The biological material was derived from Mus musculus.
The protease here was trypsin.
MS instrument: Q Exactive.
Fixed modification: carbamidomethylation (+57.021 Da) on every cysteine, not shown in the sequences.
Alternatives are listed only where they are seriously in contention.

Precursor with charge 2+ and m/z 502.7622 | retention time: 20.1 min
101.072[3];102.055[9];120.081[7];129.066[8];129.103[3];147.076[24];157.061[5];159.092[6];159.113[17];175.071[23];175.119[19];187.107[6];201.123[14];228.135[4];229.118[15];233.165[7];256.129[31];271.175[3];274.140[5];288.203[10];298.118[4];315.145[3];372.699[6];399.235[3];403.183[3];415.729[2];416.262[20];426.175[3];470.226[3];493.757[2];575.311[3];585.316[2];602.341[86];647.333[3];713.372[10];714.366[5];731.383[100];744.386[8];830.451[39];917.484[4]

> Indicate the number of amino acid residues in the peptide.
Length: 8 residues.

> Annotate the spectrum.
175.12 [y1], 288.20 [y2], 416.26 [y3], 602.34 [y4], 731.38 [y5], 830.45 [y6], 415.73 [y6^2], 917.48 [y7], 175.07 [b2], 274.14 [b3], 403.18 [b4], 271.18 [y2-17], 399.24 [y3-17], 585.32 [y4-17], 713.37 [y5-18], 157.06 [b2-18], 256.13 [b3-18], 147.08 [a2], 493.76 [parent-18^2], 159.11 [int. SV-28], 187.11 [int. SV], 201.12 [int. VE-28], 229.12 [int. VE], 315.15 [int. WQ], 101.07 [immonium Q], 102.06 [immonium E], 159.09 [immonium W]

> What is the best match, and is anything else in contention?
SSVEWQIR - 99%

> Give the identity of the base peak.
The annotation at m/z 731.383 is y5, which stands for the last 5 residues (EWQIR), charge 1+.

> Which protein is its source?
Argininosuccinate lyase (Asl, Q91YI0), residues 446 to 453.

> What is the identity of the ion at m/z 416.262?
At m/z 416.262 the ion is y3, which denotes the last 3 residues (QIR), charge 1+.